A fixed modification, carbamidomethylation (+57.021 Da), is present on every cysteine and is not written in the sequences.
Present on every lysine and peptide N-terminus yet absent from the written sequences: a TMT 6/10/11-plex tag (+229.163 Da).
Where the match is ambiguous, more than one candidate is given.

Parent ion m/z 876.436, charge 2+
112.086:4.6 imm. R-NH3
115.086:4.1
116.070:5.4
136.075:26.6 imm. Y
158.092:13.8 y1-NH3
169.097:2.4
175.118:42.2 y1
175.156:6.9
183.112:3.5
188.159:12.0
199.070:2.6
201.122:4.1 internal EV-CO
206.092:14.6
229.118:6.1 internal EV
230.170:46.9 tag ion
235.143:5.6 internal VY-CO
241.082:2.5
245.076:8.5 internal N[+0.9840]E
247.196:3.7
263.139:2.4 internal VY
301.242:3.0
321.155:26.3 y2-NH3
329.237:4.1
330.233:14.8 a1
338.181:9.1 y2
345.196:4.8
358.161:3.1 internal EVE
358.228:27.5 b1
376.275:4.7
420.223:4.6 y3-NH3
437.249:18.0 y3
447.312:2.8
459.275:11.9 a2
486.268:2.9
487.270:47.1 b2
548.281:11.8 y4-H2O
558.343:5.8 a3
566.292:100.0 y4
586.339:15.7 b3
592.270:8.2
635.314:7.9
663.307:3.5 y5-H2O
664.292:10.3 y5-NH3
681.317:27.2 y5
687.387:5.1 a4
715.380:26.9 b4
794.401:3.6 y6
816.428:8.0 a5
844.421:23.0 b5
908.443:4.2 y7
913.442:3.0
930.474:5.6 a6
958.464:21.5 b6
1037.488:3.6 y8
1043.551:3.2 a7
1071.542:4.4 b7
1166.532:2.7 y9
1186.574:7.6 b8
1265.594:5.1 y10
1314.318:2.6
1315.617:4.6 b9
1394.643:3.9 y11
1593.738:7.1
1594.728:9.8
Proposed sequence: QEVEENLN[+0.9840]EVYR
Chance of being right: 0.99
Modified residues: deamidation on N8
Elemental formula: C72[13C]4H119N18[15N]O28
Share of listed intensity explained: 84%
Bonds covered: 11 of 11
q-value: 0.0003
Protein: Integrin beta-4 (ITGB4, P16144)
Order not fixed by the main ion series: none

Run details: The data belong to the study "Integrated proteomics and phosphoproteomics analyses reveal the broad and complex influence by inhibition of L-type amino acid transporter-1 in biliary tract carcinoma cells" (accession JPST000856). The specimen is from Homo sapiens. For digestion, trypsin was used. Mass spectrometer used: Q Exactive.